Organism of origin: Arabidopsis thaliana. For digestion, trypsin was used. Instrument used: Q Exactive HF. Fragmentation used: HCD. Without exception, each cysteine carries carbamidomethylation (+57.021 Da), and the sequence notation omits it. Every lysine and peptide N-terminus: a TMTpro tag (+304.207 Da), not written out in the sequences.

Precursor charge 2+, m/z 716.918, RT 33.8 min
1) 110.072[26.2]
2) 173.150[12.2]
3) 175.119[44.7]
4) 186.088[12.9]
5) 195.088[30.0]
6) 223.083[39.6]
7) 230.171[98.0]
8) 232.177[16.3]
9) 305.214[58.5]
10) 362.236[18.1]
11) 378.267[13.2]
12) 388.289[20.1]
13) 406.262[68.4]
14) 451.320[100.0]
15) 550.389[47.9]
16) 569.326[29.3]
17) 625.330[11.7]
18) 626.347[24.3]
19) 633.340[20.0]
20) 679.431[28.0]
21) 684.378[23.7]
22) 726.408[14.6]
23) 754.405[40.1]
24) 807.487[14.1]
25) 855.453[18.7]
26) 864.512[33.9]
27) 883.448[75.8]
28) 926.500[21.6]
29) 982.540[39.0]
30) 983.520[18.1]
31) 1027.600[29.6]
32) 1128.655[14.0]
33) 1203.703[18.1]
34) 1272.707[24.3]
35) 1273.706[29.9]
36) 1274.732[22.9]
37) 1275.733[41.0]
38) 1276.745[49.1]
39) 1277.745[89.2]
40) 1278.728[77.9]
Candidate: TYGQEVK (secure, 99%)
Modifications: only the fixed ones
Elemental formula: C52[13C]14H107N11[15N]4O19
Bonds covered: 6 of 6
Order not fixed by the main ion series: none
Ion assignments:
m/z 451.320: y1
m/z 550.389: y2
m/z 679.431: y3
m/z 807.487: y4
m/z 864.512: y5
m/z 406.262: b1
m/z 569.326: b2
m/z 626.347: b3
m/z 754.405: b4
m/z 883.448: b5
m/z 378.267: a1
m/z 726.408: a4
m/z 855.453: a5
m/z 305.214: tag ion